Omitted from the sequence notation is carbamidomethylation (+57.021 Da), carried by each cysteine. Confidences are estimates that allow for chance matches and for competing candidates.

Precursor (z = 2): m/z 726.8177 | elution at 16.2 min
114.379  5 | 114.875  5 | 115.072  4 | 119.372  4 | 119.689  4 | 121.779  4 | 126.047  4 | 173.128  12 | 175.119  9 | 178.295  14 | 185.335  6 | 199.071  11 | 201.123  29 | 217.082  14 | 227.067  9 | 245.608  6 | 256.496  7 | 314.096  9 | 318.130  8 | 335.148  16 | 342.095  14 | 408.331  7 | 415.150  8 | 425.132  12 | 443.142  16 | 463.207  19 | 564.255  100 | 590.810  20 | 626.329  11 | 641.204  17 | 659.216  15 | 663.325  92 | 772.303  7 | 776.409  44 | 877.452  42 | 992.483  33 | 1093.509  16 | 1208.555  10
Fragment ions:
y1+ +R 175.119
y2+ +C 335.148
y3+ +Q 463.207
y4+ +T 564.255
y5+ +V 663.325
y6+ +L 776.409
y7+ +T 877.452
y8+ +D 992.483
y10+ +DT 1208.555
b2-H2O+ 227.067
b3-H2O+ 342.095
b4-H2O+ 443.142
b6-H2O+ 659.216
b7-H2O+ 772.303
a2+ 217.082
internal VT-CO 173.128
internal VT 201.123
internal TDT 318.130
Best candidate: EDDTDTLVTQCR
Chance of being right: 0.99
Error: +0.7 ppm
Cleavages seen: 9 of 11
Order not shown by the fragments: E1-D2, D3-T4

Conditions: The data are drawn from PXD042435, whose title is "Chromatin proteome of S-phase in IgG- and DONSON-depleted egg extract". The biological material was derived from Xenopus laevis. The sample: material: egg extract replicating chromatin; fraction: band 06. Digestion protease: trypsin. Mass spectrometer used: Orbitrap Fusion Lumos.